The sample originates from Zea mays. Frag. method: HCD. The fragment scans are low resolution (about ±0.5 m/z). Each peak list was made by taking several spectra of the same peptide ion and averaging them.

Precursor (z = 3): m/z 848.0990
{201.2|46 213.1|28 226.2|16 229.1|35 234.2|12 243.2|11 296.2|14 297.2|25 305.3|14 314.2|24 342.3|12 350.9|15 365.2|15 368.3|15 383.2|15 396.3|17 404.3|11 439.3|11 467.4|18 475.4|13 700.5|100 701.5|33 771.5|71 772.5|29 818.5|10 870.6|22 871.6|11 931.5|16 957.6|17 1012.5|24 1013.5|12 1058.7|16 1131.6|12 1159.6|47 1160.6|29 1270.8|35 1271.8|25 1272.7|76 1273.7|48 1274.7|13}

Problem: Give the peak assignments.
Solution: {"234.2": "y2", "305.3": "y3", "404.3": "y4", "475.4": "y5", "700.5": "y7", "350.9": "y7++", "771.5": "y8", "870.6": "y9", "957.6": "y10", "1058.7": "y11", "1270.8": "y13", "229.1": "b2", "342.3": "b3", "1012.5": "b8", "1159.6": "b9", "1272.7": "b10", "201.2": "a2", "314.2": "a3", "1131.6": "a9", "701.5": "y7 isotope", "772.5": "y8 isotope", "871.6": "y9 isotope", "1013.5": "b8 isotope", "1160.6": "b9 isotope", "1271.8": "y13 isotope", "1273.7": "b10 isotope"}

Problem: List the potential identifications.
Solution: DLLEEFQHFLPDTSVAPQAVASK
Reliability: 0.99
Lower-ranked matches: nothing close

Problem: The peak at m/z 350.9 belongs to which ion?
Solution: m/z 350.9 is assigned as y7++, that is, the last 7 residues (PQAVASK), charge 2+.

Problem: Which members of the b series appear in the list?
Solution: b2, b3, b8, b9 and b10.

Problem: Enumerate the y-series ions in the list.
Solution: y2, y3, y4, y5, y7, y8, y9, y10, y11 and y13.

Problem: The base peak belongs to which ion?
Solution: m/z 700.5 represents y7, namely the last 7 residues (PQAVASK), charge 1+.